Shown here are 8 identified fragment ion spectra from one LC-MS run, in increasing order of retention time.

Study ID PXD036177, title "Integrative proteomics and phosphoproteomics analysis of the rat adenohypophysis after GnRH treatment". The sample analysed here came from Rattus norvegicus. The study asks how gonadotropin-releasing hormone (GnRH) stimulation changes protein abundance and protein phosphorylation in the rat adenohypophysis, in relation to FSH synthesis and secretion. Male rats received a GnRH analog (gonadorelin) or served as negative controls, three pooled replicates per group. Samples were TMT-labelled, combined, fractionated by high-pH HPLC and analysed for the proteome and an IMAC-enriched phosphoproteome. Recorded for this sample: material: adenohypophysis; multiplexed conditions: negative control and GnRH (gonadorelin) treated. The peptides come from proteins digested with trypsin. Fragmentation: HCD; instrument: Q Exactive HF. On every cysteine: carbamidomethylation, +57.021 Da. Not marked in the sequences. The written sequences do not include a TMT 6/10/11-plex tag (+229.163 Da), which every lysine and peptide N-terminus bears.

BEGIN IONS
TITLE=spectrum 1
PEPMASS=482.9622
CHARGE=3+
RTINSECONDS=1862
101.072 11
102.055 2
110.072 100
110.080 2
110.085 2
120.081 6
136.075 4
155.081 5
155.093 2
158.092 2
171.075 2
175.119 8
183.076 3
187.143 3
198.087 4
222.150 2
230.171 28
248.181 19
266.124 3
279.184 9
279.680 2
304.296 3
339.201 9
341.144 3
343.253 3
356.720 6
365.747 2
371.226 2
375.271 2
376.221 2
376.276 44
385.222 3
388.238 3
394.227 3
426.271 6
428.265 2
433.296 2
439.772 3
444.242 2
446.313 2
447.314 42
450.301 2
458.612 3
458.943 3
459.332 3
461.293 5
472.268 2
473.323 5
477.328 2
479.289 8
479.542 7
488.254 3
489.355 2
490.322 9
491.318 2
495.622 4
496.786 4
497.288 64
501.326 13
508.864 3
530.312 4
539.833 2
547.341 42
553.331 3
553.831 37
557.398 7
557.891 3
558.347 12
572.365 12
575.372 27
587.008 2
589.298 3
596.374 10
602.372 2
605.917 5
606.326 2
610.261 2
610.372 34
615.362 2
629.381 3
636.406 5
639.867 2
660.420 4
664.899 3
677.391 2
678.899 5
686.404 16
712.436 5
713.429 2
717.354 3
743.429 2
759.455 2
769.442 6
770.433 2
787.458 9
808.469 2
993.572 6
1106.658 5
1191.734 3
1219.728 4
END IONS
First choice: TGIANTLGNK (prob. 0.99)
Intensity explained: 25%
Ion assignments: 230.171 (intact tag), 376.276 (y1), 388.238 (b2), 473.323 (a3), 490.322 (y2), 501.326 (b3), 530.312 (y8^2+), 547.341 (y3), 572.365 (b4), 660.420 (y4), 686.404 (b5), 759.455 (a6), 769.442 (b6-H2O), 770.433 (b6-NH3), 787.458 (b6)
Probable second peptide in the scan: GRPLPQDLLHQAK/4 at m/z 483.55, with 447.314 (y2), 575.372 (y3), 712.436 (y4), 993.572 (b7), 1106.658 (b8)

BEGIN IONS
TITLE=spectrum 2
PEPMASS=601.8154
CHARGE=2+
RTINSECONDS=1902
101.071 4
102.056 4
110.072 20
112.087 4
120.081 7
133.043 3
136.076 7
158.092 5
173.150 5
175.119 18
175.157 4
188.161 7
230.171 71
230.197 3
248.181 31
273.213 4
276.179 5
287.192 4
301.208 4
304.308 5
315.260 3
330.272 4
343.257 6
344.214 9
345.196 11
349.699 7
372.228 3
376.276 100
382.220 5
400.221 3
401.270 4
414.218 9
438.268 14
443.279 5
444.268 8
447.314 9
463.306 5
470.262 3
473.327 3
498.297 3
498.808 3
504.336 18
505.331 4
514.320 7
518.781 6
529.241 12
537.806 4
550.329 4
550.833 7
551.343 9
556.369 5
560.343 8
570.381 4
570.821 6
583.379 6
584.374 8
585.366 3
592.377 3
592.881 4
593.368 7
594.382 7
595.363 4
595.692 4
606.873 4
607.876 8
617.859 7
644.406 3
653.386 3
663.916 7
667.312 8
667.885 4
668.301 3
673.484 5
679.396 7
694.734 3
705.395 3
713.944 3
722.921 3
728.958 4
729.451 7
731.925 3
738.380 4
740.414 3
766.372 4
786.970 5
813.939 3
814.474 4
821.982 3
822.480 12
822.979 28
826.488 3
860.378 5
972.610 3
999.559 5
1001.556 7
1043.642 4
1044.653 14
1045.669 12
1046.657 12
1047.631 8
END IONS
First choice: LFYSCQR (prob. 0.90)
Intensity explained: 18%
Organism: Rattus norvegicus
Ion assignments: 101.071 (immonium Q), 112.087 (immonium R-NH3), 120.081 (immonium F), 133.043 (immonium C(cam)), 136.076 (immonium Y), 158.092 (y1-NH3), 175.119 (y1), 230.171 (intact tag), 315.260 (a1), 343.257 (b1), 653.386 (b3), 740.414 (b4), 860.378 (y6)

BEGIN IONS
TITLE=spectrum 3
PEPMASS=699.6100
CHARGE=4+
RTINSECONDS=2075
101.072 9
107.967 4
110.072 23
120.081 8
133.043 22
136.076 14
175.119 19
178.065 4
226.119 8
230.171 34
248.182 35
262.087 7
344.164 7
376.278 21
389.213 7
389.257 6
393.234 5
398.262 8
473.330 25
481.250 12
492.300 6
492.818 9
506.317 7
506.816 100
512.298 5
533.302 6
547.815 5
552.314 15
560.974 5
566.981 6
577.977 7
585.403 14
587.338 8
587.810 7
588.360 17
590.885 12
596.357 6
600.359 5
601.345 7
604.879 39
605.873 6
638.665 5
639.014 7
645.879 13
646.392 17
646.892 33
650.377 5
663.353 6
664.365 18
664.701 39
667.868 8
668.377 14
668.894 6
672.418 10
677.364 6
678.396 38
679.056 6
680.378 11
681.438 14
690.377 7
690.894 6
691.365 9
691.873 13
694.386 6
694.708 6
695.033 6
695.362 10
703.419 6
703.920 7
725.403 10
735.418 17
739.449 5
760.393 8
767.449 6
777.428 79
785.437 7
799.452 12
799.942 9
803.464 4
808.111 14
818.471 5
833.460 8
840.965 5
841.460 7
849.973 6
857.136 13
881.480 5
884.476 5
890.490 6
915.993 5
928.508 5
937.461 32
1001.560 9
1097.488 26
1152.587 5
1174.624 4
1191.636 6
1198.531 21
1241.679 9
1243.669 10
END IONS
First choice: YVYKPVM(ox)NQTCCPQYTIR (prob. 0.99)
Intensity explained: 45%
Organism: Rattus norvegicus
Ion assignments: 101.072 (immonium Q), 133.043 (immonium C(cam)), 136.076 (immonium Y), 175.119 (y1), 230.171 (intact tag), 344.164 (internal PVM(ox)), 389.213 (y6^2+), 389.257 (y3), 393.234 (b1), 492.300 (b2), 506.816 (b4^2+), 552.314 (y4), 596.357 (b6-NH3^2+), 604.879 (b6^2+), 663.353 (y5-NH3), 678.396 (b7^2+), 680.378 (y5), 695.362 (p-NH3^4+), 735.418 (b8^2+), 760.393 (y6-NH3), 777.428 (y6), 799.452 (b9^2+), 840.965 (b10-H2O^2+), 841.460 (b10-NH3^2+), 849.973 (b10^2+), 937.461 (y7), 1097.488 (y8), 1198.531 (y9)

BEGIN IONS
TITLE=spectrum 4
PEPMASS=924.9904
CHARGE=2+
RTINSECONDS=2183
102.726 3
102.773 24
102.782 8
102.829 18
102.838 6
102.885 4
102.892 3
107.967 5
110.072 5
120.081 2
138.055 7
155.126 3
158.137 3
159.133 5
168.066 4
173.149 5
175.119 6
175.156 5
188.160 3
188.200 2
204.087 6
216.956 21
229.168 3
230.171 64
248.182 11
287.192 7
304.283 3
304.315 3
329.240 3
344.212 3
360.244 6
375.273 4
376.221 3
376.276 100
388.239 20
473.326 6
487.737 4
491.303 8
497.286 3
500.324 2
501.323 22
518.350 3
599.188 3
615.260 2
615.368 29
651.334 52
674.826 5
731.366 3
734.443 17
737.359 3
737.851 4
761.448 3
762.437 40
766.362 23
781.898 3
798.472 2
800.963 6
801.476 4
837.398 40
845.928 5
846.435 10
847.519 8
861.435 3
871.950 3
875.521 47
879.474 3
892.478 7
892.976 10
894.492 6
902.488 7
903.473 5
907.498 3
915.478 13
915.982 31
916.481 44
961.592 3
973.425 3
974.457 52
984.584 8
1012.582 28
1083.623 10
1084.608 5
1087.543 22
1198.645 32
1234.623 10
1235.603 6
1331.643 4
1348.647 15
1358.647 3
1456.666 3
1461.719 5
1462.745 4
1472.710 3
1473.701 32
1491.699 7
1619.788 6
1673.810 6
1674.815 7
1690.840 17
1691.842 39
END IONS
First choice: GTINFLHADCDK (prob. 0.99)
Intensity explained: 66%
Organism: Rattus norvegicus
Ion assignments: 110.072 (immonium H), 120.081 (immonium F), 230.171 (intact tag), 287.192 (b1), 360.244 (a2), 376.276 (y1), 388.239 (b2), 473.326 (a3), 487.737 (y6^2+), 491.303 (y2), 501.323 (b3), 615.368 (b4), 651.334 (y3), 674.826 (y9^2+), 731.366 (y10^2+), 734.443 (a5), 737.359 (b11^2+), 762.437 (b5), 766.362 (y4), 781.898 (y11^2+), 837.398 (y5), 847.519 (a6), 875.521 (b6), 915.982 (p-H2O^2+), 916.481 (p-NH3^2+), 974.457 (y6), 984.584 (a7), 1012.582 (b7), 1083.623 (b8), 1087.543 (y7), 1198.645 (b9), 1348.647 (y9), 1456.666 (b11-NH3), 1473.701 (b11)

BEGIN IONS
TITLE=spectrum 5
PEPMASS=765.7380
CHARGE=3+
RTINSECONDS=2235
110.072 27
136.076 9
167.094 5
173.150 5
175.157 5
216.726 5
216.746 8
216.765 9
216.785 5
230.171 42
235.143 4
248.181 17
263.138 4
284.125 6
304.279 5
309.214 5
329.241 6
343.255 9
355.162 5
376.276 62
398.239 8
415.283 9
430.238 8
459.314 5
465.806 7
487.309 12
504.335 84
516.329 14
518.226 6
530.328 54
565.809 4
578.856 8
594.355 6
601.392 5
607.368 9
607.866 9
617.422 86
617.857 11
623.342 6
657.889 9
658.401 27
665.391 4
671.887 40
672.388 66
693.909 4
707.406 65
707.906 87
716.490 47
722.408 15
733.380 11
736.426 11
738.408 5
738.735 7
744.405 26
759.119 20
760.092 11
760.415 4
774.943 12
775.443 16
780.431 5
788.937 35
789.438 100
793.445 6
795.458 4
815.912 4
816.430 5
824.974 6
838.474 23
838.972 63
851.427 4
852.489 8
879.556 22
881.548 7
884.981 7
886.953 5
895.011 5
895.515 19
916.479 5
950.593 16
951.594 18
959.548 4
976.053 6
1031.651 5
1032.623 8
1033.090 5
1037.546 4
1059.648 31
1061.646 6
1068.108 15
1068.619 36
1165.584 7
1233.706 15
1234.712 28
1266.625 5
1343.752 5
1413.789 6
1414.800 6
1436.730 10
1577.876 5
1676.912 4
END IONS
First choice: VMYLGNEETLGHGAAM(ox)K (prob. 0.90)
Intensity explained: 19%
Organism: Rattus norvegicus
Ion assignments: 110.072 (immonium H), 136.076 (immonium Y), 230.171 (intact tag), 329.241 (b1), 376.276 (y1), 398.239 (y6-CH4SO^2+), 430.238 (y6^2+), 459.314 (y2-CH4SO), 565.809 (y9^2+), 594.355 (y3), 623.342 (b3), 665.391 (y4), 722.408 (y5), 736.426 (b4), 744.405 (p-CH4SO^3+), 775.443 (b5-H2O), 793.445 (b5), 815.912 (b13^2+), 851.427 (b14^2+), 852.489 (y7-CH4SO), 886.953 (b15^2+), 916.479 (y7), 1165.584 (b8), 1266.625 (b9), 1436.730 (b11)
Probable second peptide in the scan: LKETEPGEAYVIQK/3 at m/z 764.79, with 504.335 (y2), 617.422 (y3), 716.490 (y4), 879.556 (y5), 950.593 (y6), 1059.648 (b5), 1233.706 (y9)

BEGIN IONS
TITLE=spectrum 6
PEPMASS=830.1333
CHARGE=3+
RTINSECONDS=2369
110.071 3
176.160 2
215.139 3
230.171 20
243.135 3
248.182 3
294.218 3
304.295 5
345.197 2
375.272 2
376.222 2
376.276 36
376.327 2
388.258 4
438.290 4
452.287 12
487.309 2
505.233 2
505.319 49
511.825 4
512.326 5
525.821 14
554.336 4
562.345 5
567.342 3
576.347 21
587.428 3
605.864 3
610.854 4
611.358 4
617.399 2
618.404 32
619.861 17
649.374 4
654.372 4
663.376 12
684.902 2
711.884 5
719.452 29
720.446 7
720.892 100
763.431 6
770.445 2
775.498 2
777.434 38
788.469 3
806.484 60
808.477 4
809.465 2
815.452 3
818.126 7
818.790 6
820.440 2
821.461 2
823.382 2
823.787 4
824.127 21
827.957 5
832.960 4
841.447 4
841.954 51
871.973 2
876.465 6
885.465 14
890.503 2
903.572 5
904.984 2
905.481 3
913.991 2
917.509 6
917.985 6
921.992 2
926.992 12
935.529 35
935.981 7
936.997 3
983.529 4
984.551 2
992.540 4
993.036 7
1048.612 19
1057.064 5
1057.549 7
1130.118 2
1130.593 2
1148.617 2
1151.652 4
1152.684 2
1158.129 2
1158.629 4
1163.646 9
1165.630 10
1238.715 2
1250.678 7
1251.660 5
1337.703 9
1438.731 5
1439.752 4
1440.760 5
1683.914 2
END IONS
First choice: KTSQFTSSDLESTLEK (prob. 0.99)
Intensity explained: 77%
Organism: Rattus norvegicus
Ion assignments: 215.139 (internal TL), 230.171 (intact tag), 243.135 (internal LE), 294.218 (b1^2+), 376.276 (y1), 388.258 (b3^2+), 452.287 (b4^2+), 487.309 (y2-H2O), 505.319 (y2), 525.821 (b5^2+), 567.342 (b6-H2O^2+), 576.347 (b6^2+), 587.428 (b1), 610.854 (b7-H2O^2+), 611.358 (b7-H2O^2+ iso1), 618.404 (y3), 619.861 (b7^2+), 654.372 (b8-H2O^2+), 663.376 (b8^2+), 711.884 (b9-H2O^2+), 719.452 (y4), 720.892 (b9^2+), 777.434 (b10^2+), 788.469 (y5-H2O), 806.484 (y5), 824.127 (p-H2O^3+), 841.954 (b11^2+), 876.465 (b12-H2O^2+), 885.465 (b12^2+), 903.572 (b4), 917.509 (y6-H2O), 926.992 (b13-H2O^2+), 935.529 (y6), 983.529 (b14-H2O^2+), 992.540 (b14^2+), 993.036 (b14^2+ iso1), 1048.612 (y7), 1057.064 (b15^2+), 1163.646 (y8), 1238.715 (b7), 1250.678 (y9), 1337.703 (y10)

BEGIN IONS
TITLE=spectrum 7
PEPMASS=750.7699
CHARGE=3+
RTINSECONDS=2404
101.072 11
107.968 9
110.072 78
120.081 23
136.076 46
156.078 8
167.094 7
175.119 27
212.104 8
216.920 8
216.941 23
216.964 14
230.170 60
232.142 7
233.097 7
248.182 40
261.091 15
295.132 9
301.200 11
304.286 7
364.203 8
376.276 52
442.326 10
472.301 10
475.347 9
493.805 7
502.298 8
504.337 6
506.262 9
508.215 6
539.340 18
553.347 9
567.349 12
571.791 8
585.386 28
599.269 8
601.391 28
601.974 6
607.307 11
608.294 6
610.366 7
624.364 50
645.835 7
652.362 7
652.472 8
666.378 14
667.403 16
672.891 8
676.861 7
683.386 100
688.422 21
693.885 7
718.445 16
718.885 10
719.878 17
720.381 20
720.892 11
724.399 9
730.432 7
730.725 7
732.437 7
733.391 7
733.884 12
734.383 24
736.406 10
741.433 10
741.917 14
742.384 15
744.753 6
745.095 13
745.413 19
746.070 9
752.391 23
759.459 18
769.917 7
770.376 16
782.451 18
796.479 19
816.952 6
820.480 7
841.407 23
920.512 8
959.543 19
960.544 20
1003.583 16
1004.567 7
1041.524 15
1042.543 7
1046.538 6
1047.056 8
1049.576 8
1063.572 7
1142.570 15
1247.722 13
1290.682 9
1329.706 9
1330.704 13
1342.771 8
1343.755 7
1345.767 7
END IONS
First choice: KVEGNFNPFASPQK (prob. 0.99)
Intensity explained: 24%
Organism: Rattus norvegicus
Ion assignments: 101.072 (immonium Q), 120.081 (immonium F), 230.170 (intact tag), 301.200 (y3^2+), 376.276 (y1), 493.805 (b5^2+), 502.298 (y7^2+), 504.337 (y2), 567.349 (b6^2+), 601.391 (y3), 624.364 (b7^2+), 672.891 (b8^2+), 688.422 (y4), 745.095 (p-NH3^3+), 759.459 (y5), 816.952 (b11-NH3^2+), 1003.583 (y7), 1247.722 (b7)
Probable second peptide in the scan: EILPNYPESGHVPPLSGGR/3 at m/z 750.07, with 175.119 (y1), 232.142 (y2), 472.301 (b2), 585.386 (b3), 683.386 (y7), 782.451 (y8), 796.479 (b5), 959.543 (b6), 1063.572 (y11)

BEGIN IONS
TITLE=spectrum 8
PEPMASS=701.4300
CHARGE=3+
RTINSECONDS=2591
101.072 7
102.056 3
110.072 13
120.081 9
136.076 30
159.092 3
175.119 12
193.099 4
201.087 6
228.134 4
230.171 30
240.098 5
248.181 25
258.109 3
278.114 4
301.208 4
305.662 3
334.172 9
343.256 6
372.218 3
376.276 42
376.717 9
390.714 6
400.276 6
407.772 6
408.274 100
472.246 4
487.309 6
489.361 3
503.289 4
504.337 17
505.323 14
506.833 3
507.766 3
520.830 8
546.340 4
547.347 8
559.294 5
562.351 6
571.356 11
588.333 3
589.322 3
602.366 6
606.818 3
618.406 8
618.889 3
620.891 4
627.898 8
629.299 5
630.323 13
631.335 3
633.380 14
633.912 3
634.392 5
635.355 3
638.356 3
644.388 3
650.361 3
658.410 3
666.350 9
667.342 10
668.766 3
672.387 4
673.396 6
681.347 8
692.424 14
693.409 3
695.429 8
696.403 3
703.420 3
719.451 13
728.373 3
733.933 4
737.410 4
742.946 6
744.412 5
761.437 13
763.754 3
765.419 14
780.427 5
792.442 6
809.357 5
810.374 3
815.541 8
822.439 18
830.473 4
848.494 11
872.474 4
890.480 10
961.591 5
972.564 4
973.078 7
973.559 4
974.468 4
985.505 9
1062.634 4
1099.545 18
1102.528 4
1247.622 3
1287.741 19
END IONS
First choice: KIDPQTLETLEK (prob. 0.99)
Intensity explained: 41%
Organism: Rattus norvegicus
Ion assignments: 101.072 (immonium Q), 102.056 (immonium E), 230.171 (intact tag), 376.276 (y1), 408.274 (b3^2+), 472.246 (internal QTLE), 487.309 (y2-H2O), 505.323 (y2), 520.830 (b5^2+), 562.351 (b6-H2O^2+), 571.356 (b6^2+), 618.406 (y3), 618.889 (b7-H2O^2+), 627.898 (b7^2+), 692.424 (b8^2+), 695.429 (p-H2O^3+), 719.451 (y4), 733.933 (b9-H2O^2+), 742.946 (b9^2+), 815.541 (b3), 830.473 (y5-H2O), 848.494 (y5), 961.591 (y6), 1062.634 (y7), 1287.741 (y9)
Probable second peptide in the scan: LCYVGYNIEQEQK/3 at m/z 701.37, with 503.289 (b2), 504.337 (y2), 633.380 (y3), 666.350 (b3), 761.437 (y4), 765.419 (b4), 822.439 (b5), 890.480 (y5), 985.505 (b6), 1099.545 (b7)